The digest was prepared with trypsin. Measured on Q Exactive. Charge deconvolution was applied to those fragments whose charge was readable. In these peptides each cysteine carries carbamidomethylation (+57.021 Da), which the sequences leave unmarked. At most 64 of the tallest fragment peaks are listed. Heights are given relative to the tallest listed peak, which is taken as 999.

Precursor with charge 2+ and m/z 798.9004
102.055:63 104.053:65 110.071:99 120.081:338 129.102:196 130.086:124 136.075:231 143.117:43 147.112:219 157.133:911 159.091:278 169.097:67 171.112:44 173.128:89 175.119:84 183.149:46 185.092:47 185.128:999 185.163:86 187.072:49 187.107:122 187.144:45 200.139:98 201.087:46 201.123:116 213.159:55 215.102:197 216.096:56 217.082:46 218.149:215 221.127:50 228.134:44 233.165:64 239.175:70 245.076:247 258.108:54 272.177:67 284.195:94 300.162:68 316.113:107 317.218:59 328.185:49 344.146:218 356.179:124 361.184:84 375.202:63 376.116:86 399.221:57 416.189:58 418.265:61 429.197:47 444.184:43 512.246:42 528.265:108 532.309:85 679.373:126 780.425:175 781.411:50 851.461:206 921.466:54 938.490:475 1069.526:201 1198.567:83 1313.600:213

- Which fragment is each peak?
  147.112  y1
218.149  y2
317.218  y3
418.265  y4
532.309  y5
679.373  y6
780.425  y7
851.461  y8
938.490  y9
1069.526  y10
1198.567  y11
1313.600  y12
185.128  b2
284.195  b3
399.221  b4
528.265  b5
129.102  y1-18
130.086  y1-17
200.139  y2-18
201.123  y2-17
921.466  y9-17
157.133  a2
143.117  int(VA-28)
171.112  int(VA)
185.163  int(LV-28)
187.107  int(VD-28)
213.159  int(LV)
215.102  int(VD)
216.096  int(NT)
217.082  int(DE-28)
245.076  int(DE)
328.185  int(LVD)
344.146  int(VDE)
376.116  int(DEM)
102.055  immonium E
104.053  immonium M
120.081  immonium F

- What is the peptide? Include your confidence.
  ALVDEMSATFNTVAK
Match confidence: 99%
Also possible: nothing close